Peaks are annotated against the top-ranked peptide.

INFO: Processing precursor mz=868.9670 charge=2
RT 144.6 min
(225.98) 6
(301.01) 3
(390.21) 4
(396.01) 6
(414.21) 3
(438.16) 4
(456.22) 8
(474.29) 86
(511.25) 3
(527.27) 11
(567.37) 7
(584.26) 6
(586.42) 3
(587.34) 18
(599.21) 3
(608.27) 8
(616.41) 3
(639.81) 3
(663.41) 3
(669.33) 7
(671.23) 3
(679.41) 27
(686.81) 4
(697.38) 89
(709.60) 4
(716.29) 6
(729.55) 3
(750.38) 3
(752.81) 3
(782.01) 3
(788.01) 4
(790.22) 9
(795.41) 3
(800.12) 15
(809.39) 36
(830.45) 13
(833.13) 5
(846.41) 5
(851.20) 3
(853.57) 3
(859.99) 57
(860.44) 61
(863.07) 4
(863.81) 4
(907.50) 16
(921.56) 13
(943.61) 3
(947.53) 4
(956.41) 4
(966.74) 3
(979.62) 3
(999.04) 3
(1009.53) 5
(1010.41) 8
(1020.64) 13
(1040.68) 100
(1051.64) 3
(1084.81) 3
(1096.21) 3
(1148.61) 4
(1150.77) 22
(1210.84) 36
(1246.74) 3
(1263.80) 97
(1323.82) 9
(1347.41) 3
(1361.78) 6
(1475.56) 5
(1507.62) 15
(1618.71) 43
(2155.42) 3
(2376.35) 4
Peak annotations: 474.29 y4, 587.34 y5, 716.29 y6, 830.45 y7, 943.61 y8, 1040.68 y9, 1210.84 y11, 1323.82 y12, 414.21 b5, 527.27 b6, 584.26 b7, 697.38 b8, 907.50 b10, 1150.77 b12, 1263.80 b13, 809.39 b16++, 456.22 y4-H2O, 782.01 y15-H2O++, 679.41 b8-H2O, 1246.74 b13-NH3, 669.33 a8, 859.99 p-H2O++
Peptide matches:
#1 GVADALGIPLNEIPKET [99%]
PTMs: none
Calculated monoisotopic mass: 1735.9356 Da
Precursor mass error: -9.3 ppm
Backbone bonds with an ion: 10 of 16
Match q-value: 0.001
Source protein: Catalase (katA, A0A975BKI2)
Position in protein: 471-487
Residues the ladder does not order: G1-A5, P14-E16

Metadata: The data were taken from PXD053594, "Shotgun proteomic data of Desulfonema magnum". Species of origin: Desulfonema magnum str. Montpellier. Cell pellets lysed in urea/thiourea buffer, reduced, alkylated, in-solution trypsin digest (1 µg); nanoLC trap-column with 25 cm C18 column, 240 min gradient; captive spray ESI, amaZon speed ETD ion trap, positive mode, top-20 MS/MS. Recorded for this sample: material: cells; medium: malate; extract: whole-cell lysate, in-solution tryptic digest (shotgun). Enzyme: trypsin. These spectra were measured on Bruker Daltonics amaZon series. Expect fragment mass errors of up to 0.5 m/z.